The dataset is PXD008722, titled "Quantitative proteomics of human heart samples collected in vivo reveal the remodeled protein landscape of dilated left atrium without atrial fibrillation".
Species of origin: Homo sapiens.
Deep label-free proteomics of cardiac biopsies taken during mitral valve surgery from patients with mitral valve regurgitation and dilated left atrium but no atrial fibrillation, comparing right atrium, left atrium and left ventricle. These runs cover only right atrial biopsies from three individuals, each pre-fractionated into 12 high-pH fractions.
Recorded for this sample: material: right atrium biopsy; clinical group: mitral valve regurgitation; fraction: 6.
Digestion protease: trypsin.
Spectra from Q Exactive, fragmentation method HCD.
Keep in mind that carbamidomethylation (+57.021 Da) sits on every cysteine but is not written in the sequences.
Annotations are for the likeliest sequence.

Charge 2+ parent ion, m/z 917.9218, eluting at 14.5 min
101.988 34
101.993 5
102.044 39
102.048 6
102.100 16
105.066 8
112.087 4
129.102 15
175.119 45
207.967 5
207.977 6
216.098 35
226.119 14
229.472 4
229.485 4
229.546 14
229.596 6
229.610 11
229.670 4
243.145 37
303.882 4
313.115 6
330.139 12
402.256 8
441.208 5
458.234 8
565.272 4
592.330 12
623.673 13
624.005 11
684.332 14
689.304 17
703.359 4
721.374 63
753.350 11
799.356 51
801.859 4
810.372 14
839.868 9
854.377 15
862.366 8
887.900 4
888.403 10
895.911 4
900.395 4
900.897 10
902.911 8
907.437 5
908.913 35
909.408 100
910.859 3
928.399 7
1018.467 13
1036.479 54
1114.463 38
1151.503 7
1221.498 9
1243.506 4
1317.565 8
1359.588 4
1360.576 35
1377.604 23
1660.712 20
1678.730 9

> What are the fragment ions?
112.087 -> imm. R-NH3 | 175.119 -> y1 | 216.098 -> b2 | 243.145 -> internal NK | 313.115 -> b3-NH3 | 330.139 -> b3 | 402.256 -> y3 | 441.208 -> b4-NH3 | 458.234 -> b4 | 592.330 -> y4 | 684.332 -> b6 | 689.304 -> y11^2 | 703.359 -> y5-H2O | 721.374 -> y5 | 753.350 -> y12^2 | 799.356 -> b7 | 801.859 -> y13-NH3^2 | 810.372 -> y13^2 | 907.437 -> y7 | 908.913 -> precursor-H2O^2 | 909.408 -> precursor-NH3^2 | 928.399 -> b8 | 1018.467 -> y8-H2O | 1036.479 -> y8 | 1114.463 -> b10 | 1151.503 -> y9 | 1243.506 -> b11 | 1359.588 -> y11-H2O | 1360.576 -> y11-NH3 | 1377.604 -> y11 | 1660.712 -> b14

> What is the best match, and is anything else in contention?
{"SQNKPEDEADEW(kyn)ARR": "probable, 90%"}

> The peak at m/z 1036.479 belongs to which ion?
m/z 1036.479, ion y8, the last 8 residues (EADEWARR), charge 1+.